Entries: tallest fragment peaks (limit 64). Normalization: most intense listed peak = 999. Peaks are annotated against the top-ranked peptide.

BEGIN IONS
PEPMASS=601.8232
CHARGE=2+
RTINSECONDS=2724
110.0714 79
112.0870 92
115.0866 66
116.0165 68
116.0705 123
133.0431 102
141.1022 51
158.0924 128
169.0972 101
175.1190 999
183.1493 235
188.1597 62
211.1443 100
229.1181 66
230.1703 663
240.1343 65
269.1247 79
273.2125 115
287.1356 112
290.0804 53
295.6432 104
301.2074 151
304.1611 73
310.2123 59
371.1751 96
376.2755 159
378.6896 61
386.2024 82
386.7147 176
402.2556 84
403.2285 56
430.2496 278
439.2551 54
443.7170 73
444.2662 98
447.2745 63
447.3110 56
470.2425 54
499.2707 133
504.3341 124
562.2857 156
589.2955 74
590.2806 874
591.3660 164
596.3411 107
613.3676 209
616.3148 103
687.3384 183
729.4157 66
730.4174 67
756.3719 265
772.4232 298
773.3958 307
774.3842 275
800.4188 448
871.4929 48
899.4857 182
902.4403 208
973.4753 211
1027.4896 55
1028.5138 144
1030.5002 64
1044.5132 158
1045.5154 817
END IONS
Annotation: 175.1190 -> y1, 304.1611 -> y2, 403.2285 -> y3, 613.3676 -> y5, 773.3958 -> y6, 902.4403 -> y7, 301.2074 -> b1, 430.2496 -> b2, 590.2806 -> b3, 687.3384 -> b4, 800.4188 -> b5, 899.4857 -> b6, 158.0924 -> y1-NH3, 287.1356 -> y2-NH3, 386.2024 -> y3-NH3, 596.3411 -> y5-NH3, 756.3719 -> y6-NH3, 378.6896 -> y6-NH3^2, 273.2125 -> a1, 402.2556 -> a2, 562.2857 -> a3, 772.4232 -> a5, 871.4929 -> a6, 183.1493 -> PI-CO internal, 211.1443 -> PI internal, 229.1181 -> VE internal, 290.0804 -> Q(+0.98)C(+57.02) internal, 310.2123 -> PIV internal, 371.1751 -> C(+57.02)PI internal, 439.2551 -> PIVE internal, 470.2425 -> C(+57.02)PIV internal, 112.0870 -> R-NH3 immonium, 133.0431 -> C(cam) immonium, 230.1703 -> whole tag
Candidates, best first:
* (+229.16)-AQ(+0.98)C(+57.02)PIVER | 99%
Theoretical neutral mass: 1201.6328 Da; Precursor error: -0.8 ppm; Cleavages seen: 7 of 7; Organism: Homo sapiens; Neutral mass: 1201.632 Da; Residues the ladder does not order: none

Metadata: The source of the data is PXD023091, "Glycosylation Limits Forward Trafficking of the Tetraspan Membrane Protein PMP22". The sample is from Homo sapiens. The sample: strain: HEK293; material: cell lysate; treatment: anti-myc co-immunoprecipitation (PMP22 bait); extract: anti-myc immunoprecipitate; method: TMT 6-plex, MudPIT LC-MS/MS. Digested with trypsin. Fragmentation technique: HCD.